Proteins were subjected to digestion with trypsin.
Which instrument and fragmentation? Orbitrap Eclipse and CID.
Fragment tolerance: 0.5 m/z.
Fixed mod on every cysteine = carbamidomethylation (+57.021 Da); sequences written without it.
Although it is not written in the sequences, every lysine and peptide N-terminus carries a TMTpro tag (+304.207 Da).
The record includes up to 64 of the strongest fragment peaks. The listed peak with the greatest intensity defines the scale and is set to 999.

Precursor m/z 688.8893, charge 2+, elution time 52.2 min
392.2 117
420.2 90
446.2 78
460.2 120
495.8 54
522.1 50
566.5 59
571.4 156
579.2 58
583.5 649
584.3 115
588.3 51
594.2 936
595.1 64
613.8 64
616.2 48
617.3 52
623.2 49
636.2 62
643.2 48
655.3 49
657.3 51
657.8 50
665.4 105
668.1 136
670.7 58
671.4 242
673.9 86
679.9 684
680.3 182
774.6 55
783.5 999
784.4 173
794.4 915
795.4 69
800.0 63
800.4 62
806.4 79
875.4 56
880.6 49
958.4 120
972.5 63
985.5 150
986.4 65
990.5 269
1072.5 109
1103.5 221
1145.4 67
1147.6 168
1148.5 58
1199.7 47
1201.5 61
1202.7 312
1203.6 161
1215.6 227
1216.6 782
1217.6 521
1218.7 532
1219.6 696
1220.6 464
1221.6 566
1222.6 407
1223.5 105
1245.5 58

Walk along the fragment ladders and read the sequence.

The neutral mass is 1375.764 Da for the 2+ precursor at m/z 688.8893.

Take water plus a proton (19.018) as the start and read the y series from the C-terminus:
y? 583.5: +564.5 = an unread stretch
y? 783.5: +200.0 = perhaps A + E, or L/I + S, or T + V (order unknown)
y? 985.5: +202.0 = perhaps A + M, or D + S, or T + T (order unknown)
Final y -> MH+: 391.3 = S with the terminal +304.21

b series | from N-terminus | start H+ (1.007):
b1 392.2: +391.2 = S with the terminal +304.21
b3 594.2: +202.0 = perhaps A + M, or D + S, or T + T (order unknown)
b4 665.4: +71.2 = A
b5 794.4: +129.0 = E
b7 990.5: +196.1 = perhaps P + V (order unknown)
b8 1103.5: +113.0 = L/I
b9 1202.7: +99.2 = V
Remaining mass between the last b ion and MH+ - H2O: 156.1 = R

From these steps alone: S<gap 202.0>AE<gap 196.1>LVR. Each L may be isoleucine.

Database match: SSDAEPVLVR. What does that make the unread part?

202.0 = SD (calculated 202.059)
196.1 = PV (calculated 196.121)
Peptide mass: 1375.763 Da (calculated).

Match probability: 99%
Fragment annotation: 392.2 b1, 583.5 y5, 584.3 y5 isotope, 594.2 b3, 595.1 b3 isotope, 665.4 b4, 679.9 p-H2O(2+), 783.5 y7, 784.4 y7 isotope, 794.4 b5, 795.4 b5 isotope, 880.6 y8-H2O, 972.5 b7-H2O, 985.5 y9, 986.4 y9 isotope, 990.5 b7, 1103.5 b8, 1202.7 b9, 1203.6 b9 isotope